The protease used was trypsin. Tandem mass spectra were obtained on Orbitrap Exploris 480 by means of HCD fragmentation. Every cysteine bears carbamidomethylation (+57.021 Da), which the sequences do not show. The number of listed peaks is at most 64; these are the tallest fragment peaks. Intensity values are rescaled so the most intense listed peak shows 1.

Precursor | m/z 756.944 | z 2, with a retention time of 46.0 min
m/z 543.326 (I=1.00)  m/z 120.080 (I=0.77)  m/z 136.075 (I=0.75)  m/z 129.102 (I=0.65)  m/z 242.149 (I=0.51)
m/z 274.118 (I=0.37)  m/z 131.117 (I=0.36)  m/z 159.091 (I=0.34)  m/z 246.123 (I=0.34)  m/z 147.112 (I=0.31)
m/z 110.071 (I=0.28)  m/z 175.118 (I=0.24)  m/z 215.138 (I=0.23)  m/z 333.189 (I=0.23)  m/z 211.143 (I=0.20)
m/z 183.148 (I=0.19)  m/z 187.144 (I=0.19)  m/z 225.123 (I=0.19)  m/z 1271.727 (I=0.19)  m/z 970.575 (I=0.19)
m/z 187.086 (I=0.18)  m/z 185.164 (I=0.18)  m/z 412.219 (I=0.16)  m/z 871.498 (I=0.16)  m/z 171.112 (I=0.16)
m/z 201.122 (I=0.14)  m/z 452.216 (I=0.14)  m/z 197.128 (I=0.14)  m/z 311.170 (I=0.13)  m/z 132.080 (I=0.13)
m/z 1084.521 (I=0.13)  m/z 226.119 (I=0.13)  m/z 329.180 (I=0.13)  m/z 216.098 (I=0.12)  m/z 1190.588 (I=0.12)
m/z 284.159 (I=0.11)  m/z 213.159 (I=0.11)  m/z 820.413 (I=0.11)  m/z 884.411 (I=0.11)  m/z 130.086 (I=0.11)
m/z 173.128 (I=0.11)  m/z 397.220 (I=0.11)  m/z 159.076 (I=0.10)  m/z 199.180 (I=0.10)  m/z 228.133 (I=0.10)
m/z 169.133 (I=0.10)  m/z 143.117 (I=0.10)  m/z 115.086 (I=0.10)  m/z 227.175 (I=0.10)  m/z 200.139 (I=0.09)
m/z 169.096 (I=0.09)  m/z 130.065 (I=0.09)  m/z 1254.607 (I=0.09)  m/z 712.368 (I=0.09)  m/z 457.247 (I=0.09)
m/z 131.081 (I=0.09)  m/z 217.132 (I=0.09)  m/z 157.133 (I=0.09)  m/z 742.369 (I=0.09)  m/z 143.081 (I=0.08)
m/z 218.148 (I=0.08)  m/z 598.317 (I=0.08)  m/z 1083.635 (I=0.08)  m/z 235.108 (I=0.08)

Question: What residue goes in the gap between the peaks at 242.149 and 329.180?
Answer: The separation is 87.031, consistent with serine (S) at residue mass 87.032.

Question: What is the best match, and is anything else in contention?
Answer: IQSTIVNTIPLWK
How sure: 99%
Next best: none in contention

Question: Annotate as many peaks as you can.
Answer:
mz,ion
147.11,y1+
333.19,y2+
543.33,y4+
871.50,y7+
1271.73,y11+
242.15,b2+
329.18,b3+
129.10,y1-H2O+
130.09,y1-NH3+
225.12,b2-NH3+
311.17,b3-H2O+
412.22,b4-H2O+
397.22,internal-PLW
159.09,immonium W

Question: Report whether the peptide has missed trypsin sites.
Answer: No site was missed.

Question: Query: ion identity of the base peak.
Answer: The peak at m/z 543.326 is y4+: the last 4 residues (PLWK), charge 1+.